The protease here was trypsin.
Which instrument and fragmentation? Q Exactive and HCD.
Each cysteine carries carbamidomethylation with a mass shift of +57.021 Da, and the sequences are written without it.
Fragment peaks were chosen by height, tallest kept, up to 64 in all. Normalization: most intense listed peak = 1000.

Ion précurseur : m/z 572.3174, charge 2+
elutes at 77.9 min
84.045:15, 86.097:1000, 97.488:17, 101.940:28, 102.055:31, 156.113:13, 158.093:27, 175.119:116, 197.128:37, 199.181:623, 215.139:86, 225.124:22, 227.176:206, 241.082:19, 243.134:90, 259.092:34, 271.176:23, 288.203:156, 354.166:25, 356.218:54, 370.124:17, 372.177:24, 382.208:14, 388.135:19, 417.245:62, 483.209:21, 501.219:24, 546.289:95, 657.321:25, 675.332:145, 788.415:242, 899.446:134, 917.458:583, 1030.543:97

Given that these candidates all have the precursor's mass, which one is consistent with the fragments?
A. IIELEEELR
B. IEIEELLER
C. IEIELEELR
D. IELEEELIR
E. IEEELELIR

A
b and y ions matched to peaks: 10 for A, 6 for B, 8 for C, 6 for D and 6 for E.

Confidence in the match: 99%
Annotation:
| m/z | ion |
|---|---|
| 175.119 | y1 |
| 288.203 | y2 |
| 417.245 | y3 |
| 546.289 | y4 |
| 675.332 | y5 |
| 788.415 | y6 |
| 917.458 | y7 |
| 1030.543 | y8 |
| 227.176 | b2 |
| 356.218 | b3 |
| 158.093 | y1-NH3 |
| 271.176 | y2-NH3 |
| 657.321 | y5-H2O |
| 899.446 | y7-H2O |
| 199.181 | a2 |
| 215.139 | int(IE-CO) |
| 225.124 | int(IE-H2O) |
| 241.082 | int(EE-H2O) |
| 243.134 | int(IE) |
| 259.092 | int(EE) |
| 354.166 | int(ELE-H2O) |
| 370.124 | int(EEE-H2O) |
| 372.177 | int(ELE) |
| 388.135 | int(EEE) |
| 501.219 | int(ELEE) |
| 84.045 | imm. E-H2O |
| 86.097 | imm. L/I |
| 102.055 | imm. E |